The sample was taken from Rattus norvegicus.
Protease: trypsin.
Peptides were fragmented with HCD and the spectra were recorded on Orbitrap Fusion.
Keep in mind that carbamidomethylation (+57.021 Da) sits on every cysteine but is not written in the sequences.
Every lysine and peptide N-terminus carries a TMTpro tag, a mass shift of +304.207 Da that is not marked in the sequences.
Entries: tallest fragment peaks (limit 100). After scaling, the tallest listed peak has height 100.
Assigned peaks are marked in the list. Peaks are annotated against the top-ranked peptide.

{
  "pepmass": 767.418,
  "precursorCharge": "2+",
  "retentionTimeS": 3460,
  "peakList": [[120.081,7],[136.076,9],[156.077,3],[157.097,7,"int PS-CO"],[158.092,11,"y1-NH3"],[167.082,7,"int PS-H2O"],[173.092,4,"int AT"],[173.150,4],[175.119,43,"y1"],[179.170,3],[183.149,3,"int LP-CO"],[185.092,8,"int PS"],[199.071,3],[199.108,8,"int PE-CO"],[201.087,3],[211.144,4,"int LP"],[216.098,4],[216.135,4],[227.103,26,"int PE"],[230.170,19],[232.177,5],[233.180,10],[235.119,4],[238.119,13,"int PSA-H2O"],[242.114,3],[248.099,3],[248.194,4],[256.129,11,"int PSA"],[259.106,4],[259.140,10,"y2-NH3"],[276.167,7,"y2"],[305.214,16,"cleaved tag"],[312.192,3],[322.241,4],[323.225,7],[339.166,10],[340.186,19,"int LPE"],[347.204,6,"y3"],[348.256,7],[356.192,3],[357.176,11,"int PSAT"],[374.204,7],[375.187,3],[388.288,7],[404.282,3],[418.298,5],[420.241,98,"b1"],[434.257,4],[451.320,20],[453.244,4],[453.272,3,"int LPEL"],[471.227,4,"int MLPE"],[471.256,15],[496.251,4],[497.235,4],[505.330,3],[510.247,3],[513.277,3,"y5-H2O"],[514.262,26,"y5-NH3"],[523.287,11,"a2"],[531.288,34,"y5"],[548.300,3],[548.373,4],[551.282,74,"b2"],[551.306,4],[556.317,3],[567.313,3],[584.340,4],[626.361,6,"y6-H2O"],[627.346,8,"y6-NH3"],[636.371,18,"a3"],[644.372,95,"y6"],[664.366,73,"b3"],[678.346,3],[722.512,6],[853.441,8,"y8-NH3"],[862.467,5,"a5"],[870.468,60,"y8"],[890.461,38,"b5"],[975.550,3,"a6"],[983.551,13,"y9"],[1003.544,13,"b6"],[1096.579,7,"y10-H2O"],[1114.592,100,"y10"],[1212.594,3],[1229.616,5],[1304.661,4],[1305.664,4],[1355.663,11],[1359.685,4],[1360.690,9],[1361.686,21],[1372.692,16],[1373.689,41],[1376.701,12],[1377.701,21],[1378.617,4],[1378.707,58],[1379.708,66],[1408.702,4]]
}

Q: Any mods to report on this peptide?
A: None.

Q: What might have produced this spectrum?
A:
  DMLPELPSATR | 0.99